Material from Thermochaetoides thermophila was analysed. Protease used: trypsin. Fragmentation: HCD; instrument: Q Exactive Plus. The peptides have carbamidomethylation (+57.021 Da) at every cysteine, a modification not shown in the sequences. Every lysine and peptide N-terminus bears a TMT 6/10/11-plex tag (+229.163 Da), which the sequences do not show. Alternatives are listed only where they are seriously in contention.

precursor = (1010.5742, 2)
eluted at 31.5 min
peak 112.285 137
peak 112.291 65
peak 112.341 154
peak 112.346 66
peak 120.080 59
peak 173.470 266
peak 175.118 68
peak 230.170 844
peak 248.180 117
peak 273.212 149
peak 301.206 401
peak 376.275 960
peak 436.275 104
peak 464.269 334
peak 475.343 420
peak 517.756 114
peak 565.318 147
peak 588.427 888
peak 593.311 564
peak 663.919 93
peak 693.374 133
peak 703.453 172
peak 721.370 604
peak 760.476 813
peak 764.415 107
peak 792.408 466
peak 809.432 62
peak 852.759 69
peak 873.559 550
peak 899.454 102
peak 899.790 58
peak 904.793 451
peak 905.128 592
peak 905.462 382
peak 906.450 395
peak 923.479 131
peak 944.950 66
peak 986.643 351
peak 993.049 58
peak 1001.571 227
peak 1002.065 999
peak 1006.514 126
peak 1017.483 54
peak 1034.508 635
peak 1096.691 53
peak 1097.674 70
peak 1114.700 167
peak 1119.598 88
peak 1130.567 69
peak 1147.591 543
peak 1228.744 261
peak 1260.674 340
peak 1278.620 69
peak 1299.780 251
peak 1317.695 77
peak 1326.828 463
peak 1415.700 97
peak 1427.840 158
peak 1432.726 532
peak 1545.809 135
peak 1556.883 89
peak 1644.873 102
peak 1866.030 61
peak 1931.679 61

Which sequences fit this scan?
* AYEQANQLLGDIVK | 99%

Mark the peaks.
ion	m/z
prec-NH3^2	1002.07
y1	376.28
y3	588.43
whole tag	230.17
y5	760.48
b7	1034.51
b4	721.37
b3	593.31
y6	873.56
b8	1147.59
b11	1432.73
b5	792.41
y2	475.34
b1	301.21
b6	906.45
y7	986.64
b9	1260.67
b2	464.27
y9	1228.74
y10	1299.78
prec-H2O^2	1001.57
y4	703.45
y8	1114.70
y11	1427.84
a1	273.21
a3	565.32
b12	1545.81
a4	693.37
a7	1006.51
a5	764.42
a2	436.28
b13	1644.87
b11-NH3	1415.70
y12	1556.88
a8	1119.60
b10	1317.70
y8-NH3	1097.67
b8-NH3	1130.57
b7-NH3	1017.48
y8-H2O	1096.69

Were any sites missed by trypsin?
Missed cleavages: none.

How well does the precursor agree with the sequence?
Theoretical m/z 1010.5776; mass error -3.4 ppm.

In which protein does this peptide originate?
Pyruvate carboxylase (CTHT_0073000, G0SHQ5, Chaetomium thermophilum), residues 902 to 915.